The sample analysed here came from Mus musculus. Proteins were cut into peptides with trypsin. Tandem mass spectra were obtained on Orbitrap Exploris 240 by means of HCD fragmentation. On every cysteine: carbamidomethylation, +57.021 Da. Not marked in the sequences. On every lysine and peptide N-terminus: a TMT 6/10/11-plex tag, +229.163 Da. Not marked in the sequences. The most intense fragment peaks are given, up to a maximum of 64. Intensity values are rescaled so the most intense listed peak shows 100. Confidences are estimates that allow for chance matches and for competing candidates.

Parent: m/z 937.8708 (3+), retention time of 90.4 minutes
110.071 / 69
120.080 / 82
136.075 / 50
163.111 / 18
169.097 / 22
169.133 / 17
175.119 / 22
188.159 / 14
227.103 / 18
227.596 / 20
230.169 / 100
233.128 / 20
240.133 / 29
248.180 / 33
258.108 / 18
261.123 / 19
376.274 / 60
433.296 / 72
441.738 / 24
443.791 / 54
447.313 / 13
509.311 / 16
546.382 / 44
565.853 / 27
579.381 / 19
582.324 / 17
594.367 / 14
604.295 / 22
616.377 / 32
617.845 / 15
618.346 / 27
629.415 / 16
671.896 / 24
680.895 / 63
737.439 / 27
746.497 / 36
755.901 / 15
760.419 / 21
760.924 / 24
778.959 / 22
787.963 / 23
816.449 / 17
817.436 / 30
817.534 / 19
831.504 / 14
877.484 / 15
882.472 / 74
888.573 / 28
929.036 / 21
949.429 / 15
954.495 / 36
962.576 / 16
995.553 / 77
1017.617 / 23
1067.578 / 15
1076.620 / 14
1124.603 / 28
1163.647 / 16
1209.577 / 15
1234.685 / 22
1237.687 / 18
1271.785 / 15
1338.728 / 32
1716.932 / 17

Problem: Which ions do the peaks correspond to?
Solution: 110.07: H immonium; 175.12: y1; 230.17: cleaved tag; 443.79: b4++; 509.31: b5++; 565.85: b6++; 616.38: b7++; 671.90: b8-H2O++; 680.90: b8++; 737.44: b9++; 778.96: b10-H2O++; 787.96: b10++; 817.44: y7; 954.50: y8; 1017.62: b5; 1067.58: y9; 1124.60: y10; 1237.69: y11; 1338.73: y12

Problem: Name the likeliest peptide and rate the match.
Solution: KLADMLTEITLGLHACLQLGR [99%]